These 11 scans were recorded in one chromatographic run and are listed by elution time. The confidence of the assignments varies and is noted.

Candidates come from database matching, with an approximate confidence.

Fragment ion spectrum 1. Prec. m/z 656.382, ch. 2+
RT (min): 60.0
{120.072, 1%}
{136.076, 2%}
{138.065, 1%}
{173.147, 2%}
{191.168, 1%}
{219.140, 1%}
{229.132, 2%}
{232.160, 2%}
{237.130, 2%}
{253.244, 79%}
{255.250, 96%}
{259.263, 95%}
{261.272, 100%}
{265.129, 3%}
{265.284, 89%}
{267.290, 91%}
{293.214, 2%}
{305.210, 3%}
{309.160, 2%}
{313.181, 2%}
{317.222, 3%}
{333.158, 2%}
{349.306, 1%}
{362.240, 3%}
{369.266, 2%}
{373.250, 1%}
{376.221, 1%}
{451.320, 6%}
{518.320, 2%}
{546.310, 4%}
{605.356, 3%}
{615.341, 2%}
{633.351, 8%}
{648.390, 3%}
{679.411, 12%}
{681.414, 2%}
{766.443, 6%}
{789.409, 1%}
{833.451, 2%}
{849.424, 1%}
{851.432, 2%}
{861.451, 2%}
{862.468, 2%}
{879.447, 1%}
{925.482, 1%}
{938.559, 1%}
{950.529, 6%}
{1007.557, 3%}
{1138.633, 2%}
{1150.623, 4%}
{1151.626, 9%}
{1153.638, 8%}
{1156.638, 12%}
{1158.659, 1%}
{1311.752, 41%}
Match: (tmtpro)-GPSSPMK(tmtpro) (probable)
Peak identities: 1311.752 prec | 679.411 y(3) | 633.351 b(4) | 451.320 y(1) | 950.529 y(6) | 766.443 y(4) | 362.240 b(1) | 605.356 a(4) | 518.320 a(3) | 861.451 b(6) | 615.341 b(4)-H2O | 833.451 a(6)

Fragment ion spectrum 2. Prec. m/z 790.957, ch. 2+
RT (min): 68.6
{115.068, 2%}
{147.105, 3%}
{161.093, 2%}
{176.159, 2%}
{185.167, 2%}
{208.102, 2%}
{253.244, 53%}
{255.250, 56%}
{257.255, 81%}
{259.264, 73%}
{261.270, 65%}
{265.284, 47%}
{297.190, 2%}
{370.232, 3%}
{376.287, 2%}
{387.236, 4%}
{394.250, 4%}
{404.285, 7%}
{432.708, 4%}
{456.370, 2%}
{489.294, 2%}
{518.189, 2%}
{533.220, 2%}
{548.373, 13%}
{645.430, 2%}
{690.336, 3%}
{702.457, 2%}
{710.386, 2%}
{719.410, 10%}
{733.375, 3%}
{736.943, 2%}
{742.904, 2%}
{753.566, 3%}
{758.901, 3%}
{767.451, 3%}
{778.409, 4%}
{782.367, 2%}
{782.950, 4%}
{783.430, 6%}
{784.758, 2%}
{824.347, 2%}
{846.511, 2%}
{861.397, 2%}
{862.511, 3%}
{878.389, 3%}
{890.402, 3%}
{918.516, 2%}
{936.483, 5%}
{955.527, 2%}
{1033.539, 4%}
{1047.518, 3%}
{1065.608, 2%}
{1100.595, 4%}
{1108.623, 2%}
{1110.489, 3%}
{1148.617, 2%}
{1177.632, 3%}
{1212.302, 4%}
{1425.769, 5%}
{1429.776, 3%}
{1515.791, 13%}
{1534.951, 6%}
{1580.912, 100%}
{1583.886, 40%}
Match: (tmtpro)-VIQGC(cam)GNPK(tmtpro) (probable)
Peak identities: 1580.912 prec | 548.373 y(2) | 404.285 b(1) | 936.483 y(6) | 1033.539 b(7) | 1177.632 y(8) | 1047.518 y(7)-NH3 | 702.457 b(4) | 645.430 b(3) | 376.287 a(1)

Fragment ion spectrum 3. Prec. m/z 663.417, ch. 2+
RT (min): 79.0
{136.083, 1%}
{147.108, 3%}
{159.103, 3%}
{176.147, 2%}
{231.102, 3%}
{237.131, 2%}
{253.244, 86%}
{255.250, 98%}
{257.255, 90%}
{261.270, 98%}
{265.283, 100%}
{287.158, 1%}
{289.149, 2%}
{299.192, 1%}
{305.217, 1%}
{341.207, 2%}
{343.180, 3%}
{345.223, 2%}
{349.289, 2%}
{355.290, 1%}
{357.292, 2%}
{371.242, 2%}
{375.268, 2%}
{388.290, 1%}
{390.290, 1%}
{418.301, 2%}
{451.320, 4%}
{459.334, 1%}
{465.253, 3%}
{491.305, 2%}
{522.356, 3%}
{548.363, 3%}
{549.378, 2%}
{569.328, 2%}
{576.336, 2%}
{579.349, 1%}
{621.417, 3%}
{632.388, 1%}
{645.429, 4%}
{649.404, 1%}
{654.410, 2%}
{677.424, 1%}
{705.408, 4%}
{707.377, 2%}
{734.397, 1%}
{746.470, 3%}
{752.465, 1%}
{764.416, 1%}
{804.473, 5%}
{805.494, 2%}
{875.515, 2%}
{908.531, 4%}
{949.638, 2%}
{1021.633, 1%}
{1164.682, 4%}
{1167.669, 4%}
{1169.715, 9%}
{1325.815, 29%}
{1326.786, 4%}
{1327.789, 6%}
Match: (tmtpro)-LTGEVAK(tmtpro) (probable)
Peak identities: 804.473 b(5) | 451.320 y(1) | 908.531 y(6) | 705.408 b(4) | 548.363 a(3) | 522.356 y(2) | 621.417 y(3) | 875.515 b(6) | 418.301 b(1) | 654.410 prec-H2O++

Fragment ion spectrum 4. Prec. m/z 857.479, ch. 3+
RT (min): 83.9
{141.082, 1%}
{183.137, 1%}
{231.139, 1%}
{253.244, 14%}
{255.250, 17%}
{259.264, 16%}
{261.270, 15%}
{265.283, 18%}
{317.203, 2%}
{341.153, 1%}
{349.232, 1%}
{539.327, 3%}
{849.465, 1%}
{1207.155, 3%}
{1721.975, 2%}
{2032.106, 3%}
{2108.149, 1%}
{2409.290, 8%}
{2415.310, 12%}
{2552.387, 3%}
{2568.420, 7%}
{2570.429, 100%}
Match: (tmtpro)-ASVASEVSTTSSTSK(tmtpro)PPIGR (possible)
Peak identities: 2570.429 prec | 2032.106 b(15) | 539.327 y(5) | 1721.975 y(14) | 849.465 b(6) | 2108.149 y(18)

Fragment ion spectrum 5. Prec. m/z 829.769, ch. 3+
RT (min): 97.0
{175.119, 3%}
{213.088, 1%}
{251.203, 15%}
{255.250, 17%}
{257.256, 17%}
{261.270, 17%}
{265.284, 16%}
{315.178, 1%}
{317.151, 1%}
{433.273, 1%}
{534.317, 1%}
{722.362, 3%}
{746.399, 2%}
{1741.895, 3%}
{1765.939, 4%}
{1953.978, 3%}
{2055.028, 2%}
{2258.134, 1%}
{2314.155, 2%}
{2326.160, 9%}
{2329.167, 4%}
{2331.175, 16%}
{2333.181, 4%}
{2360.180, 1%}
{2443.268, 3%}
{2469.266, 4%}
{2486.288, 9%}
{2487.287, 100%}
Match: (tmtpro)-QTPDLNEC(cam)AK(tmtpro)PWTYR (probable)
Peak identities: 2487.287 prec | 1765.939 b(10) | 1741.895 y(11) | 1953.978 y(13) | 722.362 y(5) | 175.119 y(1) | 2055.028 y(14) | 746.399 b(4) | 433.273 b(1) | 534.317 b(2)

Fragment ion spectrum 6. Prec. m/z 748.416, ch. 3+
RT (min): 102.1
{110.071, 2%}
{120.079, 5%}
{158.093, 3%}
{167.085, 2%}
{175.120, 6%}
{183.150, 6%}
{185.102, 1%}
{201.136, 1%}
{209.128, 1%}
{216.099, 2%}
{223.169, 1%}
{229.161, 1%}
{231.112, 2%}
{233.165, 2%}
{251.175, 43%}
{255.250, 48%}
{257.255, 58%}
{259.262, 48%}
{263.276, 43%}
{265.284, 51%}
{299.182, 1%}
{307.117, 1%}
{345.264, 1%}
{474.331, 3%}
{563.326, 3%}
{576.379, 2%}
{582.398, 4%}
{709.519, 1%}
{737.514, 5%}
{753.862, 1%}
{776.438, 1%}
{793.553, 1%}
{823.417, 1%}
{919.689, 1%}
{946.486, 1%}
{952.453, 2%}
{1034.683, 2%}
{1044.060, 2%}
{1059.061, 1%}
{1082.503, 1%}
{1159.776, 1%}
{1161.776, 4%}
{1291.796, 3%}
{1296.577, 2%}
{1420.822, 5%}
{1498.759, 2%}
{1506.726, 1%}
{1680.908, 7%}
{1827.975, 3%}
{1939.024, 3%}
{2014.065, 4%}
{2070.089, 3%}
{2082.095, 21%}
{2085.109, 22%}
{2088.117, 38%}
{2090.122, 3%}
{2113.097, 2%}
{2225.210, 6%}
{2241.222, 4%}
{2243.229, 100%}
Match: (tmtpro)-K(tmtpro)PISQEEMEFIQR (probable)
Peak identities: 2243.229 prec | 1680.908 b(9) | 175.120 y(1) | 1420.822 b(7) | 120.079 imm(F) | 737.514 b(1) | 1291.796 b(6) | 158.093 y(1)-NH3 | 474.331 b(3)++ | 563.326 y(4) | 1827.975 b(10) | 1296.577 y(10) | 952.453 y(7) | 1034.683 b(4) | 823.417 y(6) | 776.438 b(8)++ | 1506.726 y(12) | 709.519 a(1) | 753.862 y(12)++

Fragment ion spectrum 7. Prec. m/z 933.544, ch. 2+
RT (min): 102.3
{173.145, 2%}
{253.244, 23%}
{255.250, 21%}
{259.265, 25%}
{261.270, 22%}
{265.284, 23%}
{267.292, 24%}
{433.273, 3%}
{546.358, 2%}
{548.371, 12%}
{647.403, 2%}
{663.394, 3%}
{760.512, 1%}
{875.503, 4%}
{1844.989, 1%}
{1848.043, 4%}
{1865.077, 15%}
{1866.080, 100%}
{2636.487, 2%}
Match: (tmtpro)-QLTLDQTVDPK(tmtpro) (probable)
Peak identities: 1866.080 prec | 548.371 y(2) | 875.503 b(5) | 663.394 y(3) | 433.273 b(1) | 546.358 b(2) | 647.403 b(3)

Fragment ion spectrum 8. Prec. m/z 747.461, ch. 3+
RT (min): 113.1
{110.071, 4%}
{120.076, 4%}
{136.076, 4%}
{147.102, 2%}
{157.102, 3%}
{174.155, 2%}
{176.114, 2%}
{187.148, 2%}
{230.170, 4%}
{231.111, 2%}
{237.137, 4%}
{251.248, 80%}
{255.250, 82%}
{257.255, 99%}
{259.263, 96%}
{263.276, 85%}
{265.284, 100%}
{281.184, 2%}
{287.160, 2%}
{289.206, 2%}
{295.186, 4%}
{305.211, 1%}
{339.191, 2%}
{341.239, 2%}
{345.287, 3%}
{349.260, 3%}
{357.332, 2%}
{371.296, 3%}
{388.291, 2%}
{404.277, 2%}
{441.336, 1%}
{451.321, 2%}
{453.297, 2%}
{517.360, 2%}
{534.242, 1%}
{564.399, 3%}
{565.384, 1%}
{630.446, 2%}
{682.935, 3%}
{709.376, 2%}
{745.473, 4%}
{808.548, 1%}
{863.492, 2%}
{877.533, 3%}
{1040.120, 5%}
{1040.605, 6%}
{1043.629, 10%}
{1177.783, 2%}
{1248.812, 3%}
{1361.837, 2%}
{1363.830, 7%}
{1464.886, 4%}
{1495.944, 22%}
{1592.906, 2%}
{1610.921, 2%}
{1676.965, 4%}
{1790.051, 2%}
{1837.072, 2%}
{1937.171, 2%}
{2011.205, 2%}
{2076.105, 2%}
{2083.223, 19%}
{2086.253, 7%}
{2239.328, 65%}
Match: (tmtpro)-VLLDK(tmtpro)ADEPSLK(tmtpro) (probable)
Peak identities: 1363.830 b(7) | 1676.965 b(10) | 745.473 b(4) | 877.533 y(5) | 1248.812 b(6) | 564.399 y(2) | 451.321 y(1) | 630.446 b(3) | 517.360 b(2) | 1837.072 y(11) | 1610.921 y(9) | 1177.783 b(5) | 1790.051 b(11) | 1592.906 y(9)-H2O | 404.277 b(1) | 305.211 intact tag

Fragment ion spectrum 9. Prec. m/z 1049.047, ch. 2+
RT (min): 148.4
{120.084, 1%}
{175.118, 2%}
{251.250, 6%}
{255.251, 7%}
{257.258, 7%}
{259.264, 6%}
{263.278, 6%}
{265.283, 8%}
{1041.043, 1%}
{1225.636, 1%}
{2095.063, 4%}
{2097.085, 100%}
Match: (tmtpro)-GDADQASNILASFGLSAR (possible)
Peak identities: 2097.085 prec | 175.118 y(1)

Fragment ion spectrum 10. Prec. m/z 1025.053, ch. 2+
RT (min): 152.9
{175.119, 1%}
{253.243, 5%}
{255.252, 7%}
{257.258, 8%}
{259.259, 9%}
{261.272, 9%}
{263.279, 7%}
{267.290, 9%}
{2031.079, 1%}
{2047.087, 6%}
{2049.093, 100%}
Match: (tmtpro)-ILDVASLEVLNEC(cam)NR (possible)
Peak identities: 2049.093 prec | 175.119 y(1)

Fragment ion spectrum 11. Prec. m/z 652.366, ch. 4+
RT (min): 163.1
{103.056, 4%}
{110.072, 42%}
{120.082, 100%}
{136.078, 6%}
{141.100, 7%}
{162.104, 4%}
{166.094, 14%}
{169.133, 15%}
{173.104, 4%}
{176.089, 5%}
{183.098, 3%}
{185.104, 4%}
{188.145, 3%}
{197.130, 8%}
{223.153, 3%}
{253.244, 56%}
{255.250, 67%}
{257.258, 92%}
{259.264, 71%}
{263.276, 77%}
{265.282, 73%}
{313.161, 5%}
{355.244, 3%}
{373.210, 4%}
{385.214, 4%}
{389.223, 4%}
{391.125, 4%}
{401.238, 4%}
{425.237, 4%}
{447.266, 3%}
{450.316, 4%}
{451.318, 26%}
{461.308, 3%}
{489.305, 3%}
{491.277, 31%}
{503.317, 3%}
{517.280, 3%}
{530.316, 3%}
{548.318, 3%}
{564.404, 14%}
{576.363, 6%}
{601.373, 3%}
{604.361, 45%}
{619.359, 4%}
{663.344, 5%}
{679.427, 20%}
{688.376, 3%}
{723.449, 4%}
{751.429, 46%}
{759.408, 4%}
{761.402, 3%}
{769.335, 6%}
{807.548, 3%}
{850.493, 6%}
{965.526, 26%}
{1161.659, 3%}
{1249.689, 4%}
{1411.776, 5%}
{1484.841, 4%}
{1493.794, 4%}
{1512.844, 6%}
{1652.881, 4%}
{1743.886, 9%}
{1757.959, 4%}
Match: (tmtpro)-ADIFVDPVLHTAC(cam)ALDIK(tmtpro) (confident)
Peak identities: 120.082 imm(F) | 751.429 b(4) | 604.361 b(3) | 110.072 imm(H) | 491.277 b(2) | 965.526 b(6) | 451.318 y(1) | 679.427 y(3) | 564.404 y(2) | 1743.886 b(13) | 576.363 a(3) | 1512.844 b(11) | 850.493 b(5) | 1411.776 b(10) | 619.359 y(14)+++ | 425.237 int DPVL | 1484.841 a(11) | 548.318 int PVLHT | 1161.659 b(8)

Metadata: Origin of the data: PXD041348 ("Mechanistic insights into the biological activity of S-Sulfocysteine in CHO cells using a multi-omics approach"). The sample was taken from Cricetulus griseus. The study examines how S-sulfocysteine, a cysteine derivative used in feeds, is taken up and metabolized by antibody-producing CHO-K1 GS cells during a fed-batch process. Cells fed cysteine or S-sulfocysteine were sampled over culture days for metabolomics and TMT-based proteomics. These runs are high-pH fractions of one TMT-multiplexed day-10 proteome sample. Cell pellets lysed in RIPA, reduced/alkylated, on-bead trypsin digestion (KingFisher), TMTpro 16plex labeling, mixed, high-pH reversed-phase fractionation; nanoLC on Aurora C18 column with timsTOF Pro in DDA-PASEF positive mode. The proteins were cleaved with trypsin. Instrument: timsTOF Pro.